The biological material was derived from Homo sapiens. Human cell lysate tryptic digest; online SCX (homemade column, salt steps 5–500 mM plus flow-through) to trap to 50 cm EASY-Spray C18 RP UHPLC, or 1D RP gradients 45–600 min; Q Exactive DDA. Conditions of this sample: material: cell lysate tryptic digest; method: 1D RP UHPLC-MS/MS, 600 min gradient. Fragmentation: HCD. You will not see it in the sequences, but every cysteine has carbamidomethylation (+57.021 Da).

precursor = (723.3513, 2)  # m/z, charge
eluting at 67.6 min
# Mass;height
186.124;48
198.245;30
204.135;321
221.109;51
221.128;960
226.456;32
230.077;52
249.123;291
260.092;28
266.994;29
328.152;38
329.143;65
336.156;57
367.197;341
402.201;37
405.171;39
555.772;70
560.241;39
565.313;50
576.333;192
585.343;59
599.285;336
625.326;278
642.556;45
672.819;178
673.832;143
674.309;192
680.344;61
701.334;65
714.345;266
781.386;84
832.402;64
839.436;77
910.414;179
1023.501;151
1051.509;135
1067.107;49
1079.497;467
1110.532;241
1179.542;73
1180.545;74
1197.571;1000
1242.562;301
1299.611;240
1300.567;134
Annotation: y2+ 204.135, y3+ 367.197, y6+ 781.386, y7+ 910.414, y8+ 1023.501, y9+ 1110.532, y9++ 555.772, y10+ 1197.571, y10++ 599.285, y11++ 672.819, b2+ 249.123, b3+ 336.156, b9+ 1079.497, b10+ 1242.562, b11+ 1299.611, y2-H2O+ 186.124, y10-H2O+ 1179.542, y10-NH3+ 1180.545, b4-H2O+ 405.171, b7-H2O++ 402.201, a2+ 221.128, precursor-H2O++ 714.345
Peptide candidates:
1. TFSSIEREEYGK, firm
Mods: none
Elemental formula: C63H96N16O23
Intensity explained: 75%
From protein: FACT complex subunit SSRP1 (SSRP1, Q08945)
Organism: Homo sapiens
Observed mass: 1444.688 Da